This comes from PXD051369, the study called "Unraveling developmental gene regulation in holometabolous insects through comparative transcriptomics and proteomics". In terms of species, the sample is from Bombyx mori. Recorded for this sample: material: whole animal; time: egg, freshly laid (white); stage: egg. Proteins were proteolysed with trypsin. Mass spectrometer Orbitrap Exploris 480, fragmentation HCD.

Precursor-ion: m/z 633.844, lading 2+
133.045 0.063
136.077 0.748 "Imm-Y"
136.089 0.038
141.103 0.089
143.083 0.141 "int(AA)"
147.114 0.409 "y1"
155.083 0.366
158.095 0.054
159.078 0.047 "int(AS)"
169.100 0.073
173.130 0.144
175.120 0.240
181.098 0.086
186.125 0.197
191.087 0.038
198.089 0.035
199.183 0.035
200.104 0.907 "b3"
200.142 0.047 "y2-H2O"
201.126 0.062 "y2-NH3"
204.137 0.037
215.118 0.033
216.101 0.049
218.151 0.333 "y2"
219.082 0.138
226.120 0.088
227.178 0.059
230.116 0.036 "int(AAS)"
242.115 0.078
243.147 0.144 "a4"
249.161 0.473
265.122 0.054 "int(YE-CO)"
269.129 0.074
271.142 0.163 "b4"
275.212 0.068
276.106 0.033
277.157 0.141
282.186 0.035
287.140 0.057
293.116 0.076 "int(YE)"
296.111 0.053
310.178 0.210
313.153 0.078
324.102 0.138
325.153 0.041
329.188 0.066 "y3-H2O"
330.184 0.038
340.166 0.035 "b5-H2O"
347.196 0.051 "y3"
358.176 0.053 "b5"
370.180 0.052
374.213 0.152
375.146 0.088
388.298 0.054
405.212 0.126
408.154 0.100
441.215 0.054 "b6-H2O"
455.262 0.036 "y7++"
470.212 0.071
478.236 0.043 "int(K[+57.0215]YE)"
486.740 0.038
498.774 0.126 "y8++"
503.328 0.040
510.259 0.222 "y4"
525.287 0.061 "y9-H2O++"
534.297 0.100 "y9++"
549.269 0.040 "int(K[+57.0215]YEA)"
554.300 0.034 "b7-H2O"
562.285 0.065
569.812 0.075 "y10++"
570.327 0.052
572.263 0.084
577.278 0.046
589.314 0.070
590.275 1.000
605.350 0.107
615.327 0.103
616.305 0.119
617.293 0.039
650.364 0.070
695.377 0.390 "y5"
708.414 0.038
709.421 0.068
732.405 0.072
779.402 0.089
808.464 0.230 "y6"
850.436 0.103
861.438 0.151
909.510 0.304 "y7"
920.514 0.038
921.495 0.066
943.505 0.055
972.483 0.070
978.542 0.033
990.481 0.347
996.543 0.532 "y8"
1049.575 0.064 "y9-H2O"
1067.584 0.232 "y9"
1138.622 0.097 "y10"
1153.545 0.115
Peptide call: GAAASTIK[+57.0215]YEAK (good, 90%)
Backbone bonds with an ion: 10 of 11; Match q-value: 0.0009; Observed mass: 1265.673 Da